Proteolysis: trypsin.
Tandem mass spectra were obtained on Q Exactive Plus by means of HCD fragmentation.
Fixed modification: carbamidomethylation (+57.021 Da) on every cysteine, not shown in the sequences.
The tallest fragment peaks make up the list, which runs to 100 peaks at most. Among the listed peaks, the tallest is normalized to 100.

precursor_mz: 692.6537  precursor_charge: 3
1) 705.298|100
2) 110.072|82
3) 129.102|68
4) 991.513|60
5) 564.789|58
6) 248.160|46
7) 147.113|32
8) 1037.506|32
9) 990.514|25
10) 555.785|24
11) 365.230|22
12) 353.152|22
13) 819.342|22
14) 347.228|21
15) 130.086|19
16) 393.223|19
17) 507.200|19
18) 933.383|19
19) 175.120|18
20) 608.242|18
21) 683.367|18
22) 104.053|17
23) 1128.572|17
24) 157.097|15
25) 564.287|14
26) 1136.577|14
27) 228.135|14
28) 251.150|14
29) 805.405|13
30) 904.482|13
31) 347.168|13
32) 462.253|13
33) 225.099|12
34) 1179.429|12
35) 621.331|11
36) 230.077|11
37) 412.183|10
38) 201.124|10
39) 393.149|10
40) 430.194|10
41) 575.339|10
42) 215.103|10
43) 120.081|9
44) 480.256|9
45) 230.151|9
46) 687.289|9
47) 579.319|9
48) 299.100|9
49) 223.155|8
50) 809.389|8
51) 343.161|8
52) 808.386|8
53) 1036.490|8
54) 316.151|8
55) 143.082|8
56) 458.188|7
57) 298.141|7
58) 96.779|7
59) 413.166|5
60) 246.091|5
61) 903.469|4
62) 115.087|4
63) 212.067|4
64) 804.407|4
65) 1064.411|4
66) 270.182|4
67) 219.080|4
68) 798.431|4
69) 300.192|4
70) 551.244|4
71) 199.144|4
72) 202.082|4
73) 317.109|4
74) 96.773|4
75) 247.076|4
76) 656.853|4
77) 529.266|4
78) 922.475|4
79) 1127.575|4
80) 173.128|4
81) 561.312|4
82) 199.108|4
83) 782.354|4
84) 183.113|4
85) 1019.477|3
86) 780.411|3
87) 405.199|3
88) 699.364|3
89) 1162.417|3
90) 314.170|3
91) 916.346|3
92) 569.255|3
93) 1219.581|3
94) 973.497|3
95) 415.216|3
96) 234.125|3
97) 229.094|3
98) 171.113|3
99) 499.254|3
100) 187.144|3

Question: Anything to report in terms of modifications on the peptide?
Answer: No, nothing to report.

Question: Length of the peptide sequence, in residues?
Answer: Residue count: 19.

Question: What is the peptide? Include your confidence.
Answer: GVLNDSIVVDMNNPTCGDR - high

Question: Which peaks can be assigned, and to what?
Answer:
Imm-M	104.053
a2	129.102
b2	157.097
y1	175.120
b3	270.182
internal DSI-H2O	298.141
internal NDS-H2O	299.100
internal SIV	300.192
internal VVD	314.170
internal DSI	316.151
internal NDS	317.109
internal LND	343.161
y3	347.168
y6²⁺	353.152
internal DSIV	415.216
internal LNDS	430.194
y8-H2O²⁺	458.188
b5	499.254
y4	507.200
b6-NH3	569.255
y5	608.242
y6-H2O	687.289
b7	699.364
y6	705.298
b8-H2O	780.411
b8	798.431
y7	819.342
y8-NH3	916.346
y8	933.383
y9	1064.411
y10-NH3	1162.417
y10	1179.429

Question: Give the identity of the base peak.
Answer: The peak at m/z 705.298 comes from y6, that is, the last 6 residues (PTCGDR), charge 1+.

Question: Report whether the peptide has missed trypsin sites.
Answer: No missed cleavages.

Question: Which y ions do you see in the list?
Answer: y1, y3, y4, y5, y6, y7, y8, y9 and y10.